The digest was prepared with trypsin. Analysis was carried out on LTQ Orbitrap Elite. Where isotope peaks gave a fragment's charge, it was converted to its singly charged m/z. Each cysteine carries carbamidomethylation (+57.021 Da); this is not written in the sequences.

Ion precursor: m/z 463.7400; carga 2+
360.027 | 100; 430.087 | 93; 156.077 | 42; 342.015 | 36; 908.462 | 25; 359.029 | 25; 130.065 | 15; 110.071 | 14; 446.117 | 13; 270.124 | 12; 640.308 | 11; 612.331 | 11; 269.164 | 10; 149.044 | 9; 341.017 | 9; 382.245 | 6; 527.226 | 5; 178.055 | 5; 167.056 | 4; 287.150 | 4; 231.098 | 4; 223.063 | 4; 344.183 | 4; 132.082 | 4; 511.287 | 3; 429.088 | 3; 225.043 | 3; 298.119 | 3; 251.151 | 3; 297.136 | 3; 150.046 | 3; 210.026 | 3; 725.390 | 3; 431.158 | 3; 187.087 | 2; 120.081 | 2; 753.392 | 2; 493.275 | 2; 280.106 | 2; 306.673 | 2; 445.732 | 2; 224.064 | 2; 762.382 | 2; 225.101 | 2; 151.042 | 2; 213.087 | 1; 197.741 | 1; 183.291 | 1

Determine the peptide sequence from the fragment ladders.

The neutral mass is 925.465 Da for the 2+ precursor at m/z 463.7400.

With water plus a proton (19.018) as the starting point, the y ladder from the C-terminus reads:
y1 156.077: +137.059 = H
y2 269.164: +113.087 = L/I
y3 382.245: +113.081 = L/I
y4 511.287: +129.042 = E
y5 612.331: +101.044 = T
MH+ - last y ion: 314.14 = tentatively Q + W, order unknown

From these steps alone: <gap 314.14>TELLH. Mass does not tell L from I, so L stands for either.

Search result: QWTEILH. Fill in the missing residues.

Gap 314.14 -> QW (314.138)
The peptide's calculated mass is 925.466 Da.

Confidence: 0.99
Annotation:
156.08  y1+
110.07  Imm-H
640.31  b5-H2O+
612.33  y5+
269.16  y2+
382.25  y3+
527.23  b4-H2O+
287.15  a2+
344.18  int. TEI
511.29  y4+
298.12  b2-NH3+
251.15  y2-H2O+
297.14  b2-H2O+
753.39  b6-H2O+
493.28  y4-H2O+
306.67  y5++